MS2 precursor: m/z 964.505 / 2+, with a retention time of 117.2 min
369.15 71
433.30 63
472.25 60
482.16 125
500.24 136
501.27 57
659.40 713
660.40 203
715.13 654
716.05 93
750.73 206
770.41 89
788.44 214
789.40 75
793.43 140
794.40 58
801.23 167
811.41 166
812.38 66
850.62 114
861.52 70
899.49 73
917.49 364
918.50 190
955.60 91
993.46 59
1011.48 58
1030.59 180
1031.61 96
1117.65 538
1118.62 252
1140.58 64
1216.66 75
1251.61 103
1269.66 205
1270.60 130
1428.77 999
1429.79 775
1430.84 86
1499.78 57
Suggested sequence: IDVTAPDVSIEEPEGK[TMT6plex] (0.99)
Modified residues: a TMT 6/10/11-plex tag on K16; Bond coverage: 11 of 15; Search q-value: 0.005; Source protein: Neuroblast differentiation-associated protein AHNAK (AHNAK, Q09666); Organism: Homo sapiens; Order not shown by the fragments: I1-D2, P6-D7, P13-E14, G15-K16
Identified fragments: 433.30: y2; 472.25: a5; 482.16: b5-H2O; 500.24: b5; 501.27: b5 M+1; 659.40: y4; 660.40: y4 M+1; 715.13: y11^2+; 750.73: y12^2+; 770.41: y5-H2O; 788.44: y5; 789.40: y5 M+1; 793.43: b8-H2O; 794.40: b8-H2O M+1; 801.23: y13^2+; 811.41: b8; 812.38: b8 M+1; 850.62: y14^2+; 899.49: y6-H2O; 917.49: y6; 918.50: y6 M+1; 955.60: precursor-H2O^2+; 993.46: b10-H2O; 1011.48: b10; 1030.59: y7; 1031.61: y7 M+1; 1117.65: y8; 1118.62: y8 M+1; 1140.58: b11; 1216.66: y9; 1251.61: b12-H2O; 1269.66: b12; 1270.60: b12 M+1; 1428.77: y11; 1429.79: y11 M+1; 1499.78: y12

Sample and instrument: Sample organism: Homo sapiens. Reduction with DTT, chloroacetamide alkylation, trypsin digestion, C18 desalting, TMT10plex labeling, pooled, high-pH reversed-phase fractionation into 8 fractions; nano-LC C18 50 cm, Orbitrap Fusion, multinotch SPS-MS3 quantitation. The protease here was trypsin. Instrument: Orbitrap Fusion (fragmentation by CID). Fragment m/z values are accurate only to about 0.5.